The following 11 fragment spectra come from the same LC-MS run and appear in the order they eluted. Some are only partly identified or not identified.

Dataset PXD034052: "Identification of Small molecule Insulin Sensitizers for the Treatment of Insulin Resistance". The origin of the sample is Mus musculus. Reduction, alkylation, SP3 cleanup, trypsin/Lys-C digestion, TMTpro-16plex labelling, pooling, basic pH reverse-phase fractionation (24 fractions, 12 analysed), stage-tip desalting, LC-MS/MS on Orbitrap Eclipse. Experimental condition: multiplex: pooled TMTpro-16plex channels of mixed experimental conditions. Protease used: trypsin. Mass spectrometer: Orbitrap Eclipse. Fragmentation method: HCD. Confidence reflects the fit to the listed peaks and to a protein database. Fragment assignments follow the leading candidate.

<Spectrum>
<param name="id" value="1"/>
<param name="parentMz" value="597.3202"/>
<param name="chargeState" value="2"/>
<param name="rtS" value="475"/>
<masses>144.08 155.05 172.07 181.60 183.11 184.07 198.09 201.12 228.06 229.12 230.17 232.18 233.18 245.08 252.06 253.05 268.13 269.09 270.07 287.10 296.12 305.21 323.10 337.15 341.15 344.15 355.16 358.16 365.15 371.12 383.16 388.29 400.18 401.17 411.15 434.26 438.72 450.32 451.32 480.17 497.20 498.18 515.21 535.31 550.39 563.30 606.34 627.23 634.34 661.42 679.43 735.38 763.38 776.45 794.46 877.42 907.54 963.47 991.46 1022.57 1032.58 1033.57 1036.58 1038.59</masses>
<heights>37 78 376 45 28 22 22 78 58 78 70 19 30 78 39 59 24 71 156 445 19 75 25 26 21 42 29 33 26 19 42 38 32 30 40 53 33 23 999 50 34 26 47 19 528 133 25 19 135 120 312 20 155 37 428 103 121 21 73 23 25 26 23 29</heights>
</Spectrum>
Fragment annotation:
  451.32 y(1) +K(+304.21)
  550.39 y(2) +V
  679.43 y(3) +E
  794.46 y(4) +D
  907.54 y(5) +L
  1022.57 y(6) +D
  172.07 b(2) +NG
  287.10 b(3) +D
  400.18 b(4) +L
  515.21 b(5) +D
  661.42 y(3)-18
  776.45 y(4)-18
  155.05 b(2)-17
  269.09 b(3)-18
  270.07 b(3)-17
  383.16 b(4)-17
  497.20 b(5)-18
  498.18 b(5)-17
  627.23 b(6)-17
  144.08 a(2)
  201.12 internal DL-28
  229.12 internal DL
  245.08 internal DE
  344.15 internal DLD
  358.16 internal LDE
  401.17 internal GDLD
  305.21 intact tag
Leading candidate: NGDLDEVK(+304.21)
Estimated confidence: 99%
Could also be: -
Mods: a TMTpro tag on K8 | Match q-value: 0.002

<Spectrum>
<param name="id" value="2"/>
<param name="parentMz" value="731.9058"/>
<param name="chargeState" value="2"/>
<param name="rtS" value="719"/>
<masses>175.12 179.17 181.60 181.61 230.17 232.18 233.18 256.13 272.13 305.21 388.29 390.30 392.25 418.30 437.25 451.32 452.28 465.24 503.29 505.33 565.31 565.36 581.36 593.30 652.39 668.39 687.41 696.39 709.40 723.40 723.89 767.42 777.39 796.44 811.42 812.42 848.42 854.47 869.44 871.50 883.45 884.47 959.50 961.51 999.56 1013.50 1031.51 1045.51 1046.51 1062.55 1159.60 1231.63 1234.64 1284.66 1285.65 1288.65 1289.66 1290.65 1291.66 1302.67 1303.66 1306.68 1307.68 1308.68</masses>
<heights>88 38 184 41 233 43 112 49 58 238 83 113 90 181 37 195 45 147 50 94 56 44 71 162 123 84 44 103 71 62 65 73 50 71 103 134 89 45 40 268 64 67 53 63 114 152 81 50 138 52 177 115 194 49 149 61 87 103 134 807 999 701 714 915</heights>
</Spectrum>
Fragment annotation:
  451.32 y(1) +K(+304.21)
  565.36 y(2) +N
  652.39 y(3) +S
  767.42 y(4) +D
  1045.51 y(6) +YD
  418.30 b(1) +(+304.21)-L
  581.36 b(2) +Y
  696.39 b(3) +D
  811.42 b(4) +D
  390.30 a(1)
  668.39 a(3)
  723.40 precursor-17^2
  305.21 intact tag
Leading candidate: (+304.21)-LYDDSNK(+304.21)
Estimated confidence: 85%
Could also be: -
Mods: a TMTpro tag on the N-terminus and a TMTpro tag on K7 | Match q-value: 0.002

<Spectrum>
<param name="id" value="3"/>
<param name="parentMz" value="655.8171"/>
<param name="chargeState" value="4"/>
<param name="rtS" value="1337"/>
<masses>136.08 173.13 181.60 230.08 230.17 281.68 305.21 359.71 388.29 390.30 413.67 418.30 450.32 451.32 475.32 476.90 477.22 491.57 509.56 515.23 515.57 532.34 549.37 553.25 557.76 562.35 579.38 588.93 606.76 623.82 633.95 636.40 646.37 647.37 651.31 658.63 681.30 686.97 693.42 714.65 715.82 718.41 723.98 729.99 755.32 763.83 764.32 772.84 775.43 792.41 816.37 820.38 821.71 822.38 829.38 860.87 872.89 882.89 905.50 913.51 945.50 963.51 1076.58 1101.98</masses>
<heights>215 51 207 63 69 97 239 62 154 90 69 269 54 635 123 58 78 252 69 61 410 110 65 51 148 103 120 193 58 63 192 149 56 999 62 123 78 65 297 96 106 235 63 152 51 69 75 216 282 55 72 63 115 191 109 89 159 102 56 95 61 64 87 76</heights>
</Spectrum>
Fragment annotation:
  451.32 y(1) +K(+304.21)
  579.38 y(2) +Q
  636.40 y(3) +G
  693.42 y(4) +G
  913.51 y(6) +GY
  715.82 y(10)^2
  772.84 y(11)^2 +N
  829.38 y(12)^2 +L
  872.89 y(13)^2 +S
  1101.98 y(19)^2
  418.30 b(1) +(+304.21)-I
  475.32 b(2) +G
  532.34 b(3) +G
  647.37 b(4) +D
  718.41 b(5) +A
  775.43 b(6) +G
  963.51 b(8) +TS
  562.35 y(2)-17
  281.68 y(2)-17^2
  606.76 y(8)-17^2
  763.83 y(11)-18^2
  764.32 y(11)-17^2
  820.38 y(12)-18^2
  945.50 b(8)-18
  390.30 a(1)
  651.31 precursor-18^4
  230.08 internal GGD
  136.08 imm Y
  305.21 intact tag
Leading candidate: (+304.21)-IGGDAGTSLNSNDYGYGGQK(+304.21) with a calcium ion in place of two protons (+37.947 Da) (unlocalised)
Estimated confidence: 90%
Could also be: -

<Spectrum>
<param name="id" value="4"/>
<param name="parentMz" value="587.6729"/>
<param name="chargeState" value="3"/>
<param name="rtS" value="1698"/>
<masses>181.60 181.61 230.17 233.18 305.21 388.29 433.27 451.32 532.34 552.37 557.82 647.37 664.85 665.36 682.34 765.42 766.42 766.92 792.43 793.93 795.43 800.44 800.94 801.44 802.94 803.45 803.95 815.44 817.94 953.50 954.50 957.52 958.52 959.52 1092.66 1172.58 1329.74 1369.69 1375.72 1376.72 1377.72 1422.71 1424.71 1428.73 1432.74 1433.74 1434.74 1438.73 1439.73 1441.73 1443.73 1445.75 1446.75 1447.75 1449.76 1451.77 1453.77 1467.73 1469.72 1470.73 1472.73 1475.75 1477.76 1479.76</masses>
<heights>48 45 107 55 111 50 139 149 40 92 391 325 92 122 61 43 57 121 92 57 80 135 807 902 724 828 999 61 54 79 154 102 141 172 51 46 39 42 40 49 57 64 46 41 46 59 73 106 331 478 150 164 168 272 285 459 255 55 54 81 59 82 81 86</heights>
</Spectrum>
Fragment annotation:
  451.32 y(1) +K(+304.21)
  552.37 y(2) +T
  557.82 y(7)^2
  433.27 b(1) +(+304.21)-Q
  532.34 b(2) +V
  647.37 b(3) +D
  305.21 intact tag
Leading candidate: (+304.21)-QVDGLIQETK(+304.21) and a sodium ion in place of a proton (+21.982 Da), position not fixed by the fragments
Estimated confidence: 25%
Could also be: -

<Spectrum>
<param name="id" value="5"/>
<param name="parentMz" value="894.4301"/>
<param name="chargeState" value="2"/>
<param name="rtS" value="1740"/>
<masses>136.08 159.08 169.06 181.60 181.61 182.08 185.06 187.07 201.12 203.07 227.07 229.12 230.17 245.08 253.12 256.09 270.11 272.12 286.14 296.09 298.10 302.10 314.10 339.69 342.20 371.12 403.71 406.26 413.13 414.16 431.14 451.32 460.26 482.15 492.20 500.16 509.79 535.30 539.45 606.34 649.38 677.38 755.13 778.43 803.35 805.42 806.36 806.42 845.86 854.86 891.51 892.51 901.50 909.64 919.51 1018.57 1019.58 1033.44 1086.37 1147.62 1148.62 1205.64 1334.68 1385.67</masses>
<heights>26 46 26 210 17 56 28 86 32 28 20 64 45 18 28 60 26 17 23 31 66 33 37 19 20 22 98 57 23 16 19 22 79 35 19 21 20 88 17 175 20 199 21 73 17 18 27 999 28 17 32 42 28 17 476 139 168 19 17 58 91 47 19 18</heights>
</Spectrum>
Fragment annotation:
  182.08 y(1) +Y
  253.12 y(2) +A
  406.26 b(1) +(+304.21)-T
  535.30 b(2) +E
  606.34 b(3) +A
  677.38 b(4) +A
  806.42 b(5) +E
  919.51 b(6) +I
  1018.57 b(7) +V
  1147.62 b(8) +E
  901.50 b(6)-18
  649.38 a(4)
  778.43 a(5)
  891.51 a(6)
  159.08 internal SA
  169.06 internal EG-18
  185.06 internal DS-18
  187.07 internal EG
  201.12 internal VE-28
  203.07 internal DS
  227.07 internal ED-18
  229.12 internal VE
  245.08 internal ED
  272.12 internal EAA
  286.14 internal VEG
  302.10 internal GED
  342.20 internal EIV
  431.14 internal EGED
  136.08 imm Y
  1019.58 b(7) isotope
Leading candidate: (+304.21)-TEAAEIVEGEDSAY
Estimated confidence: 99%
Could also be: -
Mods: a TMTpro tag on the N-terminus | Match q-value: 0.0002

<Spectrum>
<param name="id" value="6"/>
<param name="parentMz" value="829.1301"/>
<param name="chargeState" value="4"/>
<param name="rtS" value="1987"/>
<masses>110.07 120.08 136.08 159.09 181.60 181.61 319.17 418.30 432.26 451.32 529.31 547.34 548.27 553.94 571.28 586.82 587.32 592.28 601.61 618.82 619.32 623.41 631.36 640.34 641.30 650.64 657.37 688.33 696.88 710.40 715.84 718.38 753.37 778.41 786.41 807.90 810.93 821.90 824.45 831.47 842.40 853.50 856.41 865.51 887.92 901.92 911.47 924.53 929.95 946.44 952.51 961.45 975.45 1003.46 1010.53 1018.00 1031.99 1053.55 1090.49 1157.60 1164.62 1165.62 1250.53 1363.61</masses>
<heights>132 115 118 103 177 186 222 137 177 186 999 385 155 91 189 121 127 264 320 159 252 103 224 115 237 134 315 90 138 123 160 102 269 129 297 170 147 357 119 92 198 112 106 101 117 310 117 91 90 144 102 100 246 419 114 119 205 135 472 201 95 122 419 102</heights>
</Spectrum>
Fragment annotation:
  319.17 y(3) +GSR
  432.26 y(4) +L
  529.31 y(5) +P
  657.37 y(6) +Q
  786.41 y(7) +E
  946.44 y(8) +C(+57.02)
  1003.46 y(9) +G
  1090.49 y(10) +S
  1250.53 y(11) +C(+57.02)
  1363.61 y(12) +L
  418.30 b(1) +(+304.21)-L
  547.34 b(2) +E
  710.40 b(3) +Y
  824.45 b(5) +GG
  952.51 b(6) +Q
  1053.55 b(7) +T
  753.37 b(10)^2 +WHE
  821.90 b(11)^2 +H
  548.27 b(11)^3
  901.92 b(12)^2 +C(+57.02)
  601.61 b(12)^3
  975.45 b(13)^2 +F
  650.64 b(13)^3
  1031.99 b(14)^2 +L
  688.33 b(14)^3
  640.34 y(6)-17
  110.07 imm H
  120.08 imm F
  136.08 imm Y
  159.09 imm W
Leading candidate: (+304.21)-LEYGGQTWHEHC(+57.02)FLC(+57.02)SGC(+57.02)EQPLGSR via the M+1 peak
Estimated confidence: 99%
Could also be: -
Mods: a TMTpro tag on the N-terminus, carbamidomethylation on C12, carbamidomethylation on C15 and carbamidomethylation on C18 | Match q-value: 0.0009

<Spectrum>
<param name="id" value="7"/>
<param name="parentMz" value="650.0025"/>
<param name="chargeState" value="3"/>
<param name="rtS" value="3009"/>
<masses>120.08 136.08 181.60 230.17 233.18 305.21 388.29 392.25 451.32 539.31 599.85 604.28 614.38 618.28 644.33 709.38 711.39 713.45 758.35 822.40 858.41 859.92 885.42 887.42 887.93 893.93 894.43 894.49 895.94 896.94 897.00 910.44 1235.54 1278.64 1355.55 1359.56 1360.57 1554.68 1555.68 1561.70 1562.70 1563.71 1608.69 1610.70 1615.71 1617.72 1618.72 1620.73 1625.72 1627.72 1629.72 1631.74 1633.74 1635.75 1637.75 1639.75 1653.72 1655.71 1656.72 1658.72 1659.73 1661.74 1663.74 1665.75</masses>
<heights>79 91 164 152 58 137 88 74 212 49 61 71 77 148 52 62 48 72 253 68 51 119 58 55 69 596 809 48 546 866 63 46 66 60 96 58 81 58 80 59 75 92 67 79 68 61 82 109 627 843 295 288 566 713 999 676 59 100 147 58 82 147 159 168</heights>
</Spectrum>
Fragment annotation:
  451.32 y(1) +K(+304.21)
  614.38 y(2) +Y
  713.45 y(3) +V
  1278.64 y(7)
  392.25 b(1) +(+304.21)-S
  539.31 b(2) +F
  1235.54 b(7)
  644.33 precursor-17^3
  120.08 imm F
  136.08 imm Y
  305.21 intact tag
Leading candidate: (+304.21)-SFMNNWEVYK(+304.21) and a sodium ion in place of a proton (+21.982 Da), position not fixed by the fragments
Estimated confidence: 40%
Could also be: -

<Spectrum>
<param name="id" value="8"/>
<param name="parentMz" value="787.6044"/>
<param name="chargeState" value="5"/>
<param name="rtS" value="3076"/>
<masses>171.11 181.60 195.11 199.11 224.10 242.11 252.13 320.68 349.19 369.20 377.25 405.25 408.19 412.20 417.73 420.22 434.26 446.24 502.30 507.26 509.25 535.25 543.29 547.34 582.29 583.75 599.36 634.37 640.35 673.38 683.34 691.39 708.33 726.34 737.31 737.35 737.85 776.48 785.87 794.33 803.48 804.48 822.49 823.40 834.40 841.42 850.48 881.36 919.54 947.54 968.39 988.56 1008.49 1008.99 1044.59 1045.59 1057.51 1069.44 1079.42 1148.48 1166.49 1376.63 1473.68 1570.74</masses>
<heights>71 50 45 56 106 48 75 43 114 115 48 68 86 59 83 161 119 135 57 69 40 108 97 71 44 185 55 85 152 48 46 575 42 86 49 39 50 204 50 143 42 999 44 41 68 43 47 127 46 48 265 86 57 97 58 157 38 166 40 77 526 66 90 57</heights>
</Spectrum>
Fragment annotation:
  420.22 y(4)
  535.25 y(5) +D
  737.31 y(7) +SD
  794.33 y(8) +G
  881.36 y(9) +S
  968.39 y(10) +S
  1069.44 y(11) +T
  1166.49 y(12) +P
  583.75 y(12)^2
  1376.63 y(14) +PI
  1473.68 y(15) +P
  737.35 y(15)^2
  1570.74 y(16) +P
  785.87 y(16)^2
  834.40 y(17)^2 +P
  1008.49 y(21)^2
  434.26 b(1) +(+304.21)-E
  547.34 b(2) +L
  634.37 b(3) +S
  691.39 b(4) +G
  804.48 b(5) +L
  988.56 b(7) +PS
  1045.59 b(8) +G
  1148.48 y(12)-18
  673.38 b(4)-18
  776.48 a(5)
  171.11 internal GL
  195.11 internal PP
  199.11 internal PT
  224.10 internal PSG-18
  242.11 internal PSG
  252.13 internal GPP
  349.19 internal GPPP
  405.25 internal PPPI
  446.24 internal PPPPG
  502.30 internal PPPPI
  543.29 internal PPPPPG
  599.36 internal PPPPPI
  737.85 y(15)^2 isotope
  1008.99 y(21)^2 isotope
Leading candidate: (+304.21)-ELSGLPSGPSVGSGPPPPPPGPPPPPIPTSSGSDDSASR via the M+1 peak
Estimated confidence: 99%
Could also be: -
Mods: a TMTpro tag on the N-terminus | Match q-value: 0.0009

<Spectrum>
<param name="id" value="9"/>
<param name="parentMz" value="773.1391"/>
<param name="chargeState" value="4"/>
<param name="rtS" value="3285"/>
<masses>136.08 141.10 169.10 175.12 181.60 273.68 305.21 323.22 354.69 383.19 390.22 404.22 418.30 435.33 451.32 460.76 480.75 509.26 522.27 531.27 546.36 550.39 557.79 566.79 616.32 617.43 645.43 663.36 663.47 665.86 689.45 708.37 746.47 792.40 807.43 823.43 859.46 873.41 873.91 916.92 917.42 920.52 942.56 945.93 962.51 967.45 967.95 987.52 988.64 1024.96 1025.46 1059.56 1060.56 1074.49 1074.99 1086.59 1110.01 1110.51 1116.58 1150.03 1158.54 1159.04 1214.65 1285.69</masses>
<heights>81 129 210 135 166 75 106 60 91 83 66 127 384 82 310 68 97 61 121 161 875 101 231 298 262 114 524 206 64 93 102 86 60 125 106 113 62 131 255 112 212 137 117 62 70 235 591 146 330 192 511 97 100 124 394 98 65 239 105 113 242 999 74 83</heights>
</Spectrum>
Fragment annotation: none made
Leading candidate: unidentified

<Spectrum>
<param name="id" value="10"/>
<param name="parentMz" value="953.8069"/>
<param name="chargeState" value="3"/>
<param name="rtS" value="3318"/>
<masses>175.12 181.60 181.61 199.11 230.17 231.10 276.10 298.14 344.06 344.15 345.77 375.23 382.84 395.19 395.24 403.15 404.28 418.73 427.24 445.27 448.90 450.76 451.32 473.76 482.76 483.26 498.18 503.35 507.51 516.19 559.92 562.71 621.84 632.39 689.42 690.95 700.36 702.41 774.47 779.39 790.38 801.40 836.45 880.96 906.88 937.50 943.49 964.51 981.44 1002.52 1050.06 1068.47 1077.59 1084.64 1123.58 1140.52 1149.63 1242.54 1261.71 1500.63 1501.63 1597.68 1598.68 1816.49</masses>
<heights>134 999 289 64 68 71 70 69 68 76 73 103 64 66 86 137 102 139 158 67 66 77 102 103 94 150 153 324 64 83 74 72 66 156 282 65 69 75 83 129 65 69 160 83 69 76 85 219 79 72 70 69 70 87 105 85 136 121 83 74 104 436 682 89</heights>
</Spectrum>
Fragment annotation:
  175.12 y(1) +R
  375.23 y(3) +LS
  779.39 y(6) +SMW
  981.44 y(8) +SD
  1068.47 y(9) +S
  1242.54 y(11) +SS
  1500.63 y(13) +EE
  1597.68 y(14) +P
  404.28 b(1) +(+304.21)-V
  503.35 b(2) +V
  632.39 b(3) +E
  689.42 b(4) +G
  836.45 b(5) +M(+15.99)
  964.51 b(6) +Q
  1077.59 b(7) +L
  1261.71 b(9) +AL
  1084.64 b(8)-64
  1501.63 y(13) isotope
  1598.68 y(14) isotope
Leading candidate: (+304.21)-VVEGM(+15.99)QLALPEESSSSDSMWLSR via the M+1 peak
Estimated confidence: 99%
Could also be: -
Mods: a TMTpro tag on the N-terminus and oxidation on M5 | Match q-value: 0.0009

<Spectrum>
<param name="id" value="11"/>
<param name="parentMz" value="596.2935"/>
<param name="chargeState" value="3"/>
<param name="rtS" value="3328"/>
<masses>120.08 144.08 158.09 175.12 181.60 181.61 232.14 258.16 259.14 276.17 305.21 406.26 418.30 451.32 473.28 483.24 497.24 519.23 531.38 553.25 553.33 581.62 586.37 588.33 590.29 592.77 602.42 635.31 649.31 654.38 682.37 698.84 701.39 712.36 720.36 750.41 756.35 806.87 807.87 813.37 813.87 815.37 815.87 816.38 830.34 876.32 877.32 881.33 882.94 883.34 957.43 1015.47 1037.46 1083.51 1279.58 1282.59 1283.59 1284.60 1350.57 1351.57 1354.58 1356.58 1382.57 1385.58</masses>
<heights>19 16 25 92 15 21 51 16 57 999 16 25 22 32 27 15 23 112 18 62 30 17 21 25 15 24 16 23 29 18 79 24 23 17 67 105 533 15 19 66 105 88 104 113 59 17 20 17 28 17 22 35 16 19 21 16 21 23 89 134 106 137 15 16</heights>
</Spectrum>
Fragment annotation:
  175.12 y(1) +R
  276.17 y(2) +T
  750.41 y(6)
  553.25 y(9)^2 +MSD(+21.98)
  406.26 b(1) +(+304.21)-T
  553.33 b(2) +F
  682.37 b(3) +E
  1037.46 b(6) +MSD(+21.98)
  158.09 y(1)-17
  258.16 y(2)-18
  259.14 y(2)-17
  957.43 y(8)-17
  654.38 a(3)
  590.29 precursor-18^3
  497.24 internal D(+21.98)FIV
  120.08 imm F
  305.21 intact tag
Leading candidate: (+304.21)-TFEMSDFIVDTR and a sodium ion in place of a proton (+21.982 Da), position not fixed by the fragments
Estimated confidence: 90%
Could also be: -